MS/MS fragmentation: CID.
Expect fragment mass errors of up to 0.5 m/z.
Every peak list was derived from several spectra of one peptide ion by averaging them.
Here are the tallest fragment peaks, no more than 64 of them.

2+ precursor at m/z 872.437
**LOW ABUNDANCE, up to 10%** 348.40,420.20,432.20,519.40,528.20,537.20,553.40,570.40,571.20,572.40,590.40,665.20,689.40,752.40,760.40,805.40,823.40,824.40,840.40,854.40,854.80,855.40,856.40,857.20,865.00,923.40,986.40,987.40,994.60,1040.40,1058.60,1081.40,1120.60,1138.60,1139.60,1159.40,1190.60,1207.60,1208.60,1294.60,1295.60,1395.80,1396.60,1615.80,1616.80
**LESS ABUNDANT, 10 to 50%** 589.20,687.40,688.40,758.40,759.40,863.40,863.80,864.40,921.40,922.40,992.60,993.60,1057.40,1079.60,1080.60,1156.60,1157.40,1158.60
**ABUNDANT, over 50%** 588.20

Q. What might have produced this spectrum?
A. KGYTSQSAYAVPAGSTR
Est. probability: 0.99
Next best: nothing close

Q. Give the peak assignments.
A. 420.20 (y4) | 588.20 (y6) | 687.40 (y7) | 758.40 (y8) | 921.40 (y9) | 992.60 (y10) | 1079.60 (y11) | 1207.60 (y12) | 1294.60 (y13) | 1395.80 (y14) | 1615.80 (y16) | 537.20 (b5) | 665.20 (b6) | 752.40 (b7) | 823.40 (b8) | 986.40 (b9) | 1057.40 (b10) | 1156.60 (b11) | 1190.60 (y12-17) | 432.20 (b4-18) | 519.40 (b5-18) | 805.40 (b8-18) | 1040.40 (b10-17) | 1138.60 (b11-18) | 1139.60 (b11-17) | 863.40 (precursor-18^2+) | 589.20 (y6 M+1) | 688.40 (y7 M+1) | 759.40 (y8 M+1) | 824.40 (b8 M+1) | 922.40 (y9 M+1) | 987.40 (b9 M+1) | 993.60 (y10 M+1) | 1058.60 (b10 M+1) | 1080.60 (y11 M+1) | 1157.40 (b11 M+1) | 1208.60 (y12 M+1) | 1295.60 (y13 M+1) | 1616.80 (y16 M+1)

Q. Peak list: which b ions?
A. b5, b6, b7, b8, b9, b10 and b11.

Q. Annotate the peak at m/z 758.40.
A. The ion observed at m/z 758.40 is y8. It represents the last 8 residues (AVPAGSTR), charge 1+.